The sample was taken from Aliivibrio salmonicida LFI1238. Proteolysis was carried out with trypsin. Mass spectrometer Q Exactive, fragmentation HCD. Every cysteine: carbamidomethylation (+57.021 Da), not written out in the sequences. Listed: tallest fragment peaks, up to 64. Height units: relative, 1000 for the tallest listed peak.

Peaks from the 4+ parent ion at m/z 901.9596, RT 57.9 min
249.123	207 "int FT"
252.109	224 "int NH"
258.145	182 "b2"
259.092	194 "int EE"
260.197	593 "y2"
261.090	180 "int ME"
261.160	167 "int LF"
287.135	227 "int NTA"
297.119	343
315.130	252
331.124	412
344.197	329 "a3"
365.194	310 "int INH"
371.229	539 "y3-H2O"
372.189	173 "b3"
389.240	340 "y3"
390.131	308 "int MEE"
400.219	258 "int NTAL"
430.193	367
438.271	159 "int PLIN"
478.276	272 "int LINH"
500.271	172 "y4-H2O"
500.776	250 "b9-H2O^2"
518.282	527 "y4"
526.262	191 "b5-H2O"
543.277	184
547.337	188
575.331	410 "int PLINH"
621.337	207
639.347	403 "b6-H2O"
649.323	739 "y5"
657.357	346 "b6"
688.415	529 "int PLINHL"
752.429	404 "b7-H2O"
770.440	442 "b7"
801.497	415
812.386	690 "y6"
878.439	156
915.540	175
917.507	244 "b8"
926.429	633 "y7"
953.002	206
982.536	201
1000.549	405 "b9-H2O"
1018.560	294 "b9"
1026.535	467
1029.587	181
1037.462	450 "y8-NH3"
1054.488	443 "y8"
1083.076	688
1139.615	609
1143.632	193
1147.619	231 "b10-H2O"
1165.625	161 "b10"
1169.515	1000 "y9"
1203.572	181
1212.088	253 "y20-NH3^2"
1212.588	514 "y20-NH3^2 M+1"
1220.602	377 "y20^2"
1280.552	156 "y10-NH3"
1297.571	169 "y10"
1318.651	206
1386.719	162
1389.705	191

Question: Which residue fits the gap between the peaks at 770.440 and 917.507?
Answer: The interval measures 147.067 and matches phenylalanine (F), residue mass 147.068.

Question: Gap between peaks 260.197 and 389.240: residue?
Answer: The gap comes to 129.043. The residue that fits is glutamate (E), residue mass 129.043.

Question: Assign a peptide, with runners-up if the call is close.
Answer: EKNTALLFTFPLINHLINNNQDQNYMEEIK, probability 0.99

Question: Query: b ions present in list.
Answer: b2, b3, b6, b7, b8, b9 and b10.

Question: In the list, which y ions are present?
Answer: y2, y3, y4, y5, y6, y7, y8, y9, y10 and y20.

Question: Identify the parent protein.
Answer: Exported protein, putative phage protein (VSAL_I1922, B6EGM7), residues 325 to 354.